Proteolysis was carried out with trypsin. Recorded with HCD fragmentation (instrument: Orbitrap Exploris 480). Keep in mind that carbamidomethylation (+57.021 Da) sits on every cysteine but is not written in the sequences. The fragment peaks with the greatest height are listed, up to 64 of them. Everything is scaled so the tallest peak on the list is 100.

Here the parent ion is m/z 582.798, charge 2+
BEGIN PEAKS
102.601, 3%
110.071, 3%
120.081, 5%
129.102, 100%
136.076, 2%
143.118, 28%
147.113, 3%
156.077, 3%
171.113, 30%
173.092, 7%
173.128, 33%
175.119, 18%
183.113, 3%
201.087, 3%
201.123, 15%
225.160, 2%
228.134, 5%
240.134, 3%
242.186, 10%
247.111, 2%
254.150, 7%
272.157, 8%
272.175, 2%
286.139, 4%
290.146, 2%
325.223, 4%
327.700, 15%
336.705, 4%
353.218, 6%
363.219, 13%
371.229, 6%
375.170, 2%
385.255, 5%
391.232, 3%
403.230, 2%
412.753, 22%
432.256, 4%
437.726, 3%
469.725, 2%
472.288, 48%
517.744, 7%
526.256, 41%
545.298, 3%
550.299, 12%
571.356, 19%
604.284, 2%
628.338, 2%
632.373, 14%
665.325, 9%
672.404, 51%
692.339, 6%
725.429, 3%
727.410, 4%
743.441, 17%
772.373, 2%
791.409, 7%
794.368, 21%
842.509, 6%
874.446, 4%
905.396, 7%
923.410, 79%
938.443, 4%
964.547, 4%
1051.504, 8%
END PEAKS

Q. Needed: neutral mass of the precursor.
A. Mass (neutral) 1163.581 Da, computed as (m/z − 1.00728) × 2.

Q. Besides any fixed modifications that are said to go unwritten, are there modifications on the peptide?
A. No, none to report.

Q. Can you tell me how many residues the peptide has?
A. Residues: 9.

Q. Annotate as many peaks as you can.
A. {"y1+ +R": 175.119, "y2+ +D": 290.146, "y3+ +I": 403.230, "y4+ +F": 550.299, "y5+ +D": 665.325, "y6+ +E": 794.368, "y7+ +E": 923.410, "y8+ +K": 1051.504, "y8++": 526.256, "b2+ +IK": 242.186, "b3+ +E": 371.229, "y7-H2O+": 905.396, "y8-NH3++": 517.744, "b2-NH3+": 225.160, "b3-H2O+": 353.218, "imm F": 120.081}

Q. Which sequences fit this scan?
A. IKEEDFIDR (99%)

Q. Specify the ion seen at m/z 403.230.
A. m/z 403.230 is assigned as y3+, that is, the last 3 residues (IDR), charge 1+.

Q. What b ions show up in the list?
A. b2 and b3.

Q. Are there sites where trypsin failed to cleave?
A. 1 missed: after K2.